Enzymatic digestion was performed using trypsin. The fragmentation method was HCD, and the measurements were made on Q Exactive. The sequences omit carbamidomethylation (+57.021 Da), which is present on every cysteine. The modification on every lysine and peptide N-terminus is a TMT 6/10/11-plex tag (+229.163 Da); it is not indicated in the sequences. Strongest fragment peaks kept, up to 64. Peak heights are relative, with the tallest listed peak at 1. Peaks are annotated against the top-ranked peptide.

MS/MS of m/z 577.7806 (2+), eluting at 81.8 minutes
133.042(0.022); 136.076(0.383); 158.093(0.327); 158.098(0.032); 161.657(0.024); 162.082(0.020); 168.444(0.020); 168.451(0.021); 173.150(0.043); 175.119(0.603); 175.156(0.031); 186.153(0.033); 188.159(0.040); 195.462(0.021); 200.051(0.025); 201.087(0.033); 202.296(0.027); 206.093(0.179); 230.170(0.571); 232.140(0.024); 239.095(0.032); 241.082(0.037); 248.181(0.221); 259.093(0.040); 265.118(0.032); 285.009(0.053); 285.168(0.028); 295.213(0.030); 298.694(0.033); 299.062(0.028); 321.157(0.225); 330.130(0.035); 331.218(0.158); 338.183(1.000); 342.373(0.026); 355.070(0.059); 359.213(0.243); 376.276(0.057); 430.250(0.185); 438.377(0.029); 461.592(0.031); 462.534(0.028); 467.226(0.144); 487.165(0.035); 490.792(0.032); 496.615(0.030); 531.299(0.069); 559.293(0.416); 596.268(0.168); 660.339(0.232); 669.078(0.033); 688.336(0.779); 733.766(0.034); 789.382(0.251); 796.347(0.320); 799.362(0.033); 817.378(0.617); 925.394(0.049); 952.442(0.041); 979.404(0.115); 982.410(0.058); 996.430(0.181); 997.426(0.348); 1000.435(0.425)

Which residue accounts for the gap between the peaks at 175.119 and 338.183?
The spacing of 163.064 matches tyrosine (Y), whose residue mass is 163.063.

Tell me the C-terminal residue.
Residue: arginine (R).

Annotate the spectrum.
y1 175.119, y2 338.183, y3 467.226, y4 596.268, y6 796.347, b1 359.213, b2 430.250, b3 559.293, b4 688.336, b5 817.378, y1-NH3 158.093, y2-NH3 321.157, b5-H2O 799.362, a1 331.218, a3 531.299, a4 660.339, a5 789.382, int AE 201.087, int EE-H2O 241.082, int EE 259.093, int AEE 330.130, imm(Y) 136.076, cleaved tag 230.170

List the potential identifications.
1) EAEEEYR (prob. 99%)